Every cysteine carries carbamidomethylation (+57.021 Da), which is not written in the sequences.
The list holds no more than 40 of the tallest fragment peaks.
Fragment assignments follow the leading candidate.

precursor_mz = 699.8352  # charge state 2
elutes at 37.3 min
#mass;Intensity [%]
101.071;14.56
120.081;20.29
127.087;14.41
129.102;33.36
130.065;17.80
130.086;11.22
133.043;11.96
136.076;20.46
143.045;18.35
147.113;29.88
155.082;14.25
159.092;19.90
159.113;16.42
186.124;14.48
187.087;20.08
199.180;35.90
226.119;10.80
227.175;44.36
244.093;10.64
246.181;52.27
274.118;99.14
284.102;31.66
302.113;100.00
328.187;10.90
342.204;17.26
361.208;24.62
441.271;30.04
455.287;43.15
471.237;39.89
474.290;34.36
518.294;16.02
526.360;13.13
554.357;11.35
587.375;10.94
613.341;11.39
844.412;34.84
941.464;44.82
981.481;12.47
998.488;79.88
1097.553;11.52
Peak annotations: {"147.113": "y1", "518.294": "y5", "844.412": "y8", "941.464": "y9", "471.237": "y9^2", "998.488": "y10", "1097.553": "y11", "302.113": "b2", "129.102": "y1-H2O", "130.086": "y1-NH3", "284.102": "b2-H2O", "274.118": "a2", "127.087": "GP-CO internal", "155.082": "GP internal", "159.092": "W immonium"}
Proposed peptide: DWVGPPNDNGVTK
ID confidence: very high
Alternative assignments: none
Molecular formula: C61H91N17O21
Monoisotopic mass: 1397.6575 Da
Error: -1.2 ppm
Explained intensity: 52%
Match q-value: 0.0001
From protein: Alpha-amylase 1A (AMY1A, P0DUB6)
Organism: Homo sapiens
Observed mass: 1397.656 Da
Order not fixed by the main ion series: D1-W2, P6-D8, N9-T12

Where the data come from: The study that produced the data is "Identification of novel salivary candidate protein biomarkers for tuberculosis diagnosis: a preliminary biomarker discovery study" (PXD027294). The biological material was derived from Homo sapiens. Protease: trypsin. Instrument = Q Exactive; fragmentation = HCD.